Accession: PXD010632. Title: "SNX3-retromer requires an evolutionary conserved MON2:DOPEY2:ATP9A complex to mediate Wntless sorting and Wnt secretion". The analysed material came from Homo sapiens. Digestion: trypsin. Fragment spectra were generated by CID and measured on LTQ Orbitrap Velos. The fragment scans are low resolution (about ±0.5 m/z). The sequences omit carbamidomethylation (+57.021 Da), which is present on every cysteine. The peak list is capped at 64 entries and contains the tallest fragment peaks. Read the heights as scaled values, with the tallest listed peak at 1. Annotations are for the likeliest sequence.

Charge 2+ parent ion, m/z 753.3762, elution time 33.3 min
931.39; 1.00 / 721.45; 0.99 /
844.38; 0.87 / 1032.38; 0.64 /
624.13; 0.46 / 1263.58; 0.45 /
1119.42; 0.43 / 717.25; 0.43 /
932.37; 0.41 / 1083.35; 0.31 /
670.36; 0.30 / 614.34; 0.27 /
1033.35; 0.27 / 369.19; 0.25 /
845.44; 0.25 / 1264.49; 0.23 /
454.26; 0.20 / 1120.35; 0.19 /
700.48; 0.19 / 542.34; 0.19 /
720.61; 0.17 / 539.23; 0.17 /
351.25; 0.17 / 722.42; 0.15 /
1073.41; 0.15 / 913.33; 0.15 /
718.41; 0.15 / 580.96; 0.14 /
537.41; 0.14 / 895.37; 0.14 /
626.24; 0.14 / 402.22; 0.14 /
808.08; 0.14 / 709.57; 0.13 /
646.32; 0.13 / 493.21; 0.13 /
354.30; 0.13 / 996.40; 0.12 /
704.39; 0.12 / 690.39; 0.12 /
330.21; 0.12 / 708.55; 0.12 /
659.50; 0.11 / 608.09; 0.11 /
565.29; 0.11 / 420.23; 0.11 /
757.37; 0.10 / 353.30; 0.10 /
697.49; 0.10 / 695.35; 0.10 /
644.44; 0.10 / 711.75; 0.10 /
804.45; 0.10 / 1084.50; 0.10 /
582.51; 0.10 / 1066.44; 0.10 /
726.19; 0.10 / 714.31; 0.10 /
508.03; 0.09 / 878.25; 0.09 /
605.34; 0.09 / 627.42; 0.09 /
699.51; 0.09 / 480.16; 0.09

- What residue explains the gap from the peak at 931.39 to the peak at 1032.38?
  The gap is 100.99, which matches threonine (T), residue mass 101.05.

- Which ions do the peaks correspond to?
  y3 at 353.30; y4 at 454.26; y6 at 670.36; y7 at 757.37; y8 at 844.38; y9 at 931.39; y10 at 1032.38; y11 at 1119.42; y13 at 1263.58; y5-18 at 565.29; b4-18 at 369.19; a10 at 895.37; y8 iso1 at 845.44; y9 iso1 at 932.37; y10 iso1 at 1033.35; y11 iso1 at 1120.35; y13 iso1 at 1264.49

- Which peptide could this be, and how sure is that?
  EIGSSTSSSSETVVK[+8.0142] 99%